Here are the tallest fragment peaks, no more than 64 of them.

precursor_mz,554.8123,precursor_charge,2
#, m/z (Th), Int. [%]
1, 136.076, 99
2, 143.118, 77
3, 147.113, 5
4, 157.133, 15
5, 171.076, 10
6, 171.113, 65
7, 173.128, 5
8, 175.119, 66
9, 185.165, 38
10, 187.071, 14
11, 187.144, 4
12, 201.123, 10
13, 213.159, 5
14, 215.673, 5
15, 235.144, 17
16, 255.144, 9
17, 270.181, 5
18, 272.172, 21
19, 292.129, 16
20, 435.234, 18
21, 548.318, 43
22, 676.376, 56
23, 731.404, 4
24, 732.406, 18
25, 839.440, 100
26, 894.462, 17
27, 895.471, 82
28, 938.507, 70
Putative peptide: AVVYQIYPR
Certainty: very strong
Modifications: none; Formula: C53H81N13O13; Monoisotopic mass: 1107.6077 Da; Error: +2.1 ppm; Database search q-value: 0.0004; Stretches of unproven order: A1-V2
Explained peaks: 839.440 [y6] | 136.076 [immonium Y] | 143.118 [a2] | 938.507 [y7] | 175.119 [y1] | 171.113 [b2] | 676.376 [y5] | 548.318 [y4] | 272.172 [y2] | 435.234 [y3] | 292.129 [int(YQ)] | 255.144 [y2-NH3] | 270.181 [b3]

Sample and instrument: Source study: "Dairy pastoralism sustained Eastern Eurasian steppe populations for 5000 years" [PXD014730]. Experimental condition: organism: Homo sapiens (ancient); material: dental calculus; extract: demineralized, SP3 protein extraction. Proteins were digested with trypsin. The measurements were made on Q Exactive.